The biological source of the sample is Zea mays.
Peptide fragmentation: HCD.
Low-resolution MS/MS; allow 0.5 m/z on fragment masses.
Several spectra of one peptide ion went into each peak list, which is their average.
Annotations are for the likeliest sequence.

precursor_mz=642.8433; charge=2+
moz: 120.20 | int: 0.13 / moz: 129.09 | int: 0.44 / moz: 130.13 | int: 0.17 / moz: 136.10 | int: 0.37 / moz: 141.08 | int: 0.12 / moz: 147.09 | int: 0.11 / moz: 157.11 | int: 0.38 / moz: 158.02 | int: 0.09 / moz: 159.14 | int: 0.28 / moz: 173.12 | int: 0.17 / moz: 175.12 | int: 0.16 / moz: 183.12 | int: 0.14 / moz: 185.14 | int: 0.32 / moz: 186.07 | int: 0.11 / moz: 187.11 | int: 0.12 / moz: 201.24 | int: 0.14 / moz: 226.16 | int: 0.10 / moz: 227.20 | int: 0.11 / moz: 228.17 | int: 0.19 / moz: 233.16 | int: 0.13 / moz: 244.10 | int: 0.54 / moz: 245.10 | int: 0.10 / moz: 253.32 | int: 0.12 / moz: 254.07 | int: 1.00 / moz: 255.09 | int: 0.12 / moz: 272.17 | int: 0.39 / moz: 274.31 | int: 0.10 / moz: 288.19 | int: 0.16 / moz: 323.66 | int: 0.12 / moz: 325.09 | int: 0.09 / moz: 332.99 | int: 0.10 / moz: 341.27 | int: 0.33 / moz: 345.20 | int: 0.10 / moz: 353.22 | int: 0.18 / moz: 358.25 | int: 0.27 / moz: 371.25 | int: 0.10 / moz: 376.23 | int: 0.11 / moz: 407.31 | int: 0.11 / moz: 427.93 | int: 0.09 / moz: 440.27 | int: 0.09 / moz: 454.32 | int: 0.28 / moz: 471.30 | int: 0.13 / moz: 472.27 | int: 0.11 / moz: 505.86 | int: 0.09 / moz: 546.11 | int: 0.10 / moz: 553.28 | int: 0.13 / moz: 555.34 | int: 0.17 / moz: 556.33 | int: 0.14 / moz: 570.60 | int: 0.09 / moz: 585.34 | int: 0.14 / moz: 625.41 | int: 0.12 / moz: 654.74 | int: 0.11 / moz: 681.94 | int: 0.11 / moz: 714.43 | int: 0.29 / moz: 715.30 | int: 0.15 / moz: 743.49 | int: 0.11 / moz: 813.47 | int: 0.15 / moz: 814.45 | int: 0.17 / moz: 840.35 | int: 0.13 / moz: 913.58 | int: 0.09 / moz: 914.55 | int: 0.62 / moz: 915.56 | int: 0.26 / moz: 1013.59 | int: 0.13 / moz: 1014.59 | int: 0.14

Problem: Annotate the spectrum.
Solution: y1 +K at 147.09, y3 +NP at 358.25, y4 +L at 471.30, y5 +N at 585.34, y6 +E at 714.43, y7 +V at 813.47, y7^2+ at 407.31, y8 +T at 914.55, y9 +V at 1013.59, b2 +[+42.0106]-AA at 185.14, b3 +S at 272.17, b4 +V at 371.25, b5 +T at 472.27, b8 +VEN at 814.45, y1-H2O at 129.09, y2-H2O at 226.16, y2-NH3 at 227.20, y3-NH3 at 341.27, b3-H2O at 254.07, b4-H2O at 353.22, b6-H2O at 553.28, a2 at 157.11, a3 or y2 at 244.10, b5-H2O or y4-NH3 at 454.32, y6 isotope at 715.30, y8 isotope at 915.56

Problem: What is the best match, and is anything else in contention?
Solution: [+42.0106]-AASVTVENLNPK
Estimated probability: 0.99
Could also be: none found

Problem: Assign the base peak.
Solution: m/z 254.07 represents b3-H2O, namely the first 3 residues (AAS), charge 1+ after loss of water.

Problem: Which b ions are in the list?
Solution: b2, b3, b4, b5 and b8.

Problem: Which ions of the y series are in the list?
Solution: y1, y3, y4, y5, y6, y7, y8 and y9.